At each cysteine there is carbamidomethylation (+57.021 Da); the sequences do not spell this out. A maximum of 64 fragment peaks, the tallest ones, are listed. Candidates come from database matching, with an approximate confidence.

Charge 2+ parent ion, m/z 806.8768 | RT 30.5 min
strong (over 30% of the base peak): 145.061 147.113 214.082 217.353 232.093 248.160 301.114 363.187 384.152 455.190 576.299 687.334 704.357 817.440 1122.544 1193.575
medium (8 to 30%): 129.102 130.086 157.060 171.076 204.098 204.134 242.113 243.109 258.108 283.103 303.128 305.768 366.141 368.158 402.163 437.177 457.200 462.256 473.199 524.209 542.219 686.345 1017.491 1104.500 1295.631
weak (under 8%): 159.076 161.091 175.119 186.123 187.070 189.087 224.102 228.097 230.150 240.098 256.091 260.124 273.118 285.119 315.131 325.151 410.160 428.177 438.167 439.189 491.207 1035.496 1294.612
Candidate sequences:
1. SGSSTASW[Dioxidation]IQNVDTK [fairly confident]
Modifications: dioxidation on W8; Molecular formula: C66H105N19O28; Calculated monoisotopic mass: 1611.7376 Da; Share of listed intensity explained: 66%; Source protein: Apolipoprotein B-100 (APOB, P04114); Protein positions: 2241-2255; Protein's organism: Homo sapiens; Measured neutral mass: 1611.739 Da
Peaks accounted for:
129.10 → y1-18
130.09 → y1-17
145.06 → b2
147.11 → y1
159.08 → internal-AS
161.09 → internal-ST-28
171.08 → internal-ST-18
189.09 → internal-ST
204.10 → a3
214.08 → b3-18
230.15 → y2-18
232.09 → b3
242.11 → internal-STA-18
243.11 → internal-QN
248.16 → y2
260.12 → internal-STA
301.11 → b4-18
363.19 → y3
402.16 → b5-18
462.26 → y4
473.20 → b6-18
491.21 → b6
576.30 → y5
686.35 → y6-18
687.33 → y6-17
704.36 → y6
817.44 → y7
1017.49 → y8-18
1122.54 → y9
1193.58 → y10

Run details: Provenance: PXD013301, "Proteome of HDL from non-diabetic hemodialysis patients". The sample analysed here came from Homo sapiens. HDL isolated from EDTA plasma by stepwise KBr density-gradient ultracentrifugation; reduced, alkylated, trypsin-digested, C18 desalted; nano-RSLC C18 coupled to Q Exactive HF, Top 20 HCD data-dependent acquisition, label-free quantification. Recorded for this sample: material: HDL from plasma; clinical group: hemodialysis, non-diabetic. Digested with trypsin.